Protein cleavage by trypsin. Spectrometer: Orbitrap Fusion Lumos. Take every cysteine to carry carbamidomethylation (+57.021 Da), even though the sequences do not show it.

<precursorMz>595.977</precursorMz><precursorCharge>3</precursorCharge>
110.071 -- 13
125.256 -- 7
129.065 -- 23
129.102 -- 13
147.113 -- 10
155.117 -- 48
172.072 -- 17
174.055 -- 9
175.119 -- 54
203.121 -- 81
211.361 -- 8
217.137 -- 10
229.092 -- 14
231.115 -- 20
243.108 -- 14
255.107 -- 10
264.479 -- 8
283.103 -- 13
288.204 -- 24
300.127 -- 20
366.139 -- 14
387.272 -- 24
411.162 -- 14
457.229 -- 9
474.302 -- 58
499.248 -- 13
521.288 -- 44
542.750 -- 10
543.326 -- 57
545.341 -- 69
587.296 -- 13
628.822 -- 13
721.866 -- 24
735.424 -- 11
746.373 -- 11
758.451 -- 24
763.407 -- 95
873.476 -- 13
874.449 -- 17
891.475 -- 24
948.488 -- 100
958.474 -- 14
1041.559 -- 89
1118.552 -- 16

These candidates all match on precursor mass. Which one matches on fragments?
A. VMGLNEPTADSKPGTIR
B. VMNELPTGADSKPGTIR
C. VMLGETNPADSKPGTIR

(C)

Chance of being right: 99%
Interpreted peaks:
  175.119 y1
  203.121 a2
  231.115 b2
  288.204 y2
  499.248 int PADSK
  521.288 y10²⁺
  543.326 y5
  628.822 y12²⁺
  721.866 y14²⁺
  758.451 y7
  873.476 y8
  1041.559 y10